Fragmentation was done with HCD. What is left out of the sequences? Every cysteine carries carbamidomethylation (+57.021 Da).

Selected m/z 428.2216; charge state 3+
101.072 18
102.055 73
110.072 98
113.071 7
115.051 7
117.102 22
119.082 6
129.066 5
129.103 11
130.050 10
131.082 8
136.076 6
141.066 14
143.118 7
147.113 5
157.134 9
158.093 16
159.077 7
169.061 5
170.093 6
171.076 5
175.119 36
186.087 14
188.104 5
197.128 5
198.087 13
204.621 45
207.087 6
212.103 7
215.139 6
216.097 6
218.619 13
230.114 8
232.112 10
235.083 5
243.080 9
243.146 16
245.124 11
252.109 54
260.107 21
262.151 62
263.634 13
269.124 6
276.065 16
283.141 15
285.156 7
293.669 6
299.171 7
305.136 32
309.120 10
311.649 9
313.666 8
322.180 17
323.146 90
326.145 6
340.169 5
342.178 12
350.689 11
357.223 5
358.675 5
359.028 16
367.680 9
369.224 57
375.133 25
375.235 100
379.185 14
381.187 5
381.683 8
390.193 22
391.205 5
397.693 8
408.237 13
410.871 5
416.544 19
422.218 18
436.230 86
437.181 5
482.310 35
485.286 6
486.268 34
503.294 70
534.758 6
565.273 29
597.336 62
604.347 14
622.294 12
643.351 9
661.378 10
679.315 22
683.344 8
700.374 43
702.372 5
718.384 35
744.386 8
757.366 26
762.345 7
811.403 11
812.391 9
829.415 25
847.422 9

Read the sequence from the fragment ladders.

From precursor m/z 428.2216 and charge 3+, the neutral mass comes to 1281.643 Da.

y ions in order from the C-terminus, measured from water plus a proton (19.018):
y1 175.119: +156.101 = R
y2 262.151: +87.032 = S
y3 375.235: +113.084 = L/I
y4 503.294: +128.059 = Q
y5 604.347: +101.053 = T
y? 718.384: +114.037 = maybe N, or G + G
y? 847.422: +129.038 = E
Interval from the last y ion to the full peptide (MH+): 435.23 = a gap that this step does not resolve

b ladder, starting at 1.007 for a proton, read from the N-terminus:
b2 252.109: +251.102 = a gap, perhaps H + N
b3 323.146: +71.037 = A
b4 436.230: +113.084 = L/I
b5 565.273: +129.043 = E
b6 622.294: +57.021 = G
b7 679.315: +57.021 = G

The steps fix <251.102>ALEGGTQLSR, where a mass stands for residues that they leave open. Each L may be isoleucine.

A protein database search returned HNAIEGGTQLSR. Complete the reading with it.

- HN: calculated 251.102, observed 251.102
Peptide mass: 1281.643 Da (calculated).

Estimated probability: 99%
Peak identities: y1 (175.119) | y2 (262.151) | y3 (375.235) | y4 (503.294) | y5 (604.347) | y7 (718.384) | y8 (847.422) | b2 (252.109) | b3 (323.146) | b4 (436.230) | b4 2+ (218.619) | b5 (565.273) | b5 2+ (283.141) | b6 (622.294) | b6 2+ (311.649) | b7 (679.315) | y1-NH3 (158.093) | y2-NH3 (245.124) | y3-H2O (357.223) | y4-H2O (485.286) | y4-NH3 (486.268) | y4-H2O 2+ (243.146) | y5-H2O 2+ (293.669) | y6-H2O (643.351) | y6-H2O 2+ (322.180) | y7-H2O (700.374) | y7-H2O 2+ (350.689) | y8-H2O (829.415) | b2-NH3 (235.083) | b3-H2O (305.136) | b8-H2O 2+ (381.683) | a4 (408.237) | precursor-H2O 3+ (422.218) | int GG (115.051) | int GT-CO (131.082) | int GT-H2O (141.066) | int GT (159.077) | int NA (186.087) | int GGT-H2O (198.087) | int TQ-H2O (212.103) | int GGT (216.097) | int TQ (230.114) | int NAI (299.171) | imm(Q) (101.072) | imm(E) (102.055) | imm(H) (110.072)